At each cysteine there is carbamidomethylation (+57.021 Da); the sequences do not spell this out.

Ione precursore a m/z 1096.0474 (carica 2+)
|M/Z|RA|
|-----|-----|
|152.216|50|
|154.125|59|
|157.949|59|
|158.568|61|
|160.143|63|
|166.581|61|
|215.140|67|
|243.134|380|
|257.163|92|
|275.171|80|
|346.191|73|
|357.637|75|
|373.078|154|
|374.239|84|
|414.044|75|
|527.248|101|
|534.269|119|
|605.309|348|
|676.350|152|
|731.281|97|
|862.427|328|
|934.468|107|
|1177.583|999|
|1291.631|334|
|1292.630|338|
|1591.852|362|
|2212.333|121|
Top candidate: IELGTDTGLNPFAWAACVQK
Conf.: fairly high
PTMs: only the fixed ones | Formula: C98H151N25O30S | Calculated monoisotopic mass: 2190.0779 Da | Precursor mass error: +1.1 ppm | Share of listed intensity explained: 69% | Organism: Helicobacter pylori | Order not shown by the fragments: I1-E2, L3-L9, P11-A13, Q19-K20
Annotated peaks:
* 1177.583 = y_10
* 243.134 = b_2
* 605.309 = y_5
* 1292.630 = y_11 13C
* 1291.631 = y_11
* 862.427 = y_7
* 676.350 = y_6
* 534.269 = y_4
* 257.163 = y_2-H2O
* 374.239 = y_3
* 275.171 = y_2
* 215.140 = a_2

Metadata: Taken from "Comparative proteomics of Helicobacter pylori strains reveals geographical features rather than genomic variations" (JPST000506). Recorded for this sample: organism: Helicobacter pylori. Protease for the digest: trypsin.